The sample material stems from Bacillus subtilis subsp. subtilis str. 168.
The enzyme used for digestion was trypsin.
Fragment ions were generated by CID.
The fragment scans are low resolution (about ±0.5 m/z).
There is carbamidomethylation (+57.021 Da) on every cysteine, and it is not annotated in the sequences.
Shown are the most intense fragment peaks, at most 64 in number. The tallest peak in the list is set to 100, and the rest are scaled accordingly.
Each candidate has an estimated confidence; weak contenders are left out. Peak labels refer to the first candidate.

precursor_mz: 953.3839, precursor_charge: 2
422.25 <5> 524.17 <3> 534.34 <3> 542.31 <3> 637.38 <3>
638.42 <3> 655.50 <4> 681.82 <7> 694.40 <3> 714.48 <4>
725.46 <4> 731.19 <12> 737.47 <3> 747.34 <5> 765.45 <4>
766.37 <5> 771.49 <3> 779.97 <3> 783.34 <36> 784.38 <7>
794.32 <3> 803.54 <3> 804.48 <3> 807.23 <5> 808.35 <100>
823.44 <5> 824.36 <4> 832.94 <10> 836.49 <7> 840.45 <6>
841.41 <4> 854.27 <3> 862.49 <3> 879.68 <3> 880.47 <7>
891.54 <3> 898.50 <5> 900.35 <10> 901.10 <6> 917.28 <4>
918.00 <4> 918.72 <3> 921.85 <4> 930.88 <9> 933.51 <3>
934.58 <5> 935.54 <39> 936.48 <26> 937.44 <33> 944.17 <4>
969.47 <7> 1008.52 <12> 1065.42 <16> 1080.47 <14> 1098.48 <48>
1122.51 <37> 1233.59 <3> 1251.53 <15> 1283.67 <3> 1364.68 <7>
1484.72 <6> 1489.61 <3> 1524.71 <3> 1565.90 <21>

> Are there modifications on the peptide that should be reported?
The answer is no.

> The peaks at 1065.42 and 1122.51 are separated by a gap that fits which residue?
The observed gap, 57.09, agrees with the residue mass of glycine (G), 57.02.

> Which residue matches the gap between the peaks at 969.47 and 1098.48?
The interval measures 129.01 and matches glutamate (E), residue mass 129.04.

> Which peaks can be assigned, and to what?
y3 +SCR: 422.25
y6 +PCE: 808.35
y7 +E: 937.44
y8 +A: 1008.52
y9 +G: 1065.42
y10 +G: 1122.51
y11 +E: 1251.53
y12 +L: 1364.68
y13 +C: 1524.71
y14++ +F: 836.49
b4: 542.31
b6 +LE: 784.38
b7 +G: 841.41
b8 +G: 898.50
b9 +A: 969.47
b10 +E: 1098.48
b13 +PCE: 1484.72
y4-NH3: 534.34
y11-H2O: 1233.59
b5-H2O: 637.38
b6-H2O: 766.37
b7-H2O: 823.44
b8-H2O: 880.47
b10-H2O: 1080.47

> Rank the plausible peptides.
SFFCLEGGAEPCESCR
ID confidence: confident, 99%

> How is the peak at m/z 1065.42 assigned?
m/z 1065.42 is assigned as y9, that is, the last 9 residues (GAEPCESCR), charge 1+.

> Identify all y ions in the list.
y3, y6, y7, y8, y9, y10, y11, y12, y13 and y14.